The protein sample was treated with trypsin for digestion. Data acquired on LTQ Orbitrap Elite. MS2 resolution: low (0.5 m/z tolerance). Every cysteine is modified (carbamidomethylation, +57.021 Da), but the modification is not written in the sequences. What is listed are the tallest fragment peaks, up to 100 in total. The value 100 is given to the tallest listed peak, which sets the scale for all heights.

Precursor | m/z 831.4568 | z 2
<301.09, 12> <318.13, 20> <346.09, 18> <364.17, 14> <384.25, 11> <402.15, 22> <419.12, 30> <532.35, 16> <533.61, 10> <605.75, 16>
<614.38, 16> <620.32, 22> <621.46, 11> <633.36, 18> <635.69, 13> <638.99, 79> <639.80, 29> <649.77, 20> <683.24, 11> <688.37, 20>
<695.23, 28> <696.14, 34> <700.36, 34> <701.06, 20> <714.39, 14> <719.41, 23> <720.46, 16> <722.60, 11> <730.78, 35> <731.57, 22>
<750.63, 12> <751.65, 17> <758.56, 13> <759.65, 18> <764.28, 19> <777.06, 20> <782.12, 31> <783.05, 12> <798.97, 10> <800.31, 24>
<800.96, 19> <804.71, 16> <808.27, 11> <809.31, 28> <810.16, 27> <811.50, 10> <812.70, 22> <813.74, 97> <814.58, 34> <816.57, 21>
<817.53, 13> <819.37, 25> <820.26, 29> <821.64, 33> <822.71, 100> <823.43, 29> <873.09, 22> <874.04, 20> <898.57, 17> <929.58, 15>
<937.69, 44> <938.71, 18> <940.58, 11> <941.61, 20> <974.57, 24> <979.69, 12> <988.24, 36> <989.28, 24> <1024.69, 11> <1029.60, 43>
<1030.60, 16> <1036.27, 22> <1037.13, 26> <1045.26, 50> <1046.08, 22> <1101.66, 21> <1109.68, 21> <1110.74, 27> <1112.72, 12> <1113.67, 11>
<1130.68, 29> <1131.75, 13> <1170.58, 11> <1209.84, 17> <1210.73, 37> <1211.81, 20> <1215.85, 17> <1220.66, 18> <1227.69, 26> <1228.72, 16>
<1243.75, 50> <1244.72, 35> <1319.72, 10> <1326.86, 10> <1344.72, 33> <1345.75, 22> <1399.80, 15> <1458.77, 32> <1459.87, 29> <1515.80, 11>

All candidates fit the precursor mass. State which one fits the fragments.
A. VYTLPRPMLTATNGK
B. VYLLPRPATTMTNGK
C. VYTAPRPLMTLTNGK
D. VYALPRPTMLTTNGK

Result: C, VYTAPRPLMTLTNGK.

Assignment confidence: 99%
Identified fragments: 318.13 y3, 364.17 b3, 419.12 y4, 532.35 y5 or b5, 614.38 y11(2+), 633.36 y6, 688.37 b6, 700.36 y13(2+), 782.12 y14(2+), 822.71 precursor-18(2+), 898.57 b8, 974.57 y9, 1029.60 b9, 1030.60 b9 isotope, 1112.72 b10-18 or y10-18, 1130.68 y10 or b10, 1210.73 y11-17, 1211.81 y11-17 isotope, 1227.69 y11, 1228.72 y11 isotope, 1243.75 b11, 1244.72 b11 isotope, 1344.72 b12, 1345.75 b12 isotope, 1399.80 y13, 1458.77 b13, 1459.87 b13 isotope, 1515.80 b14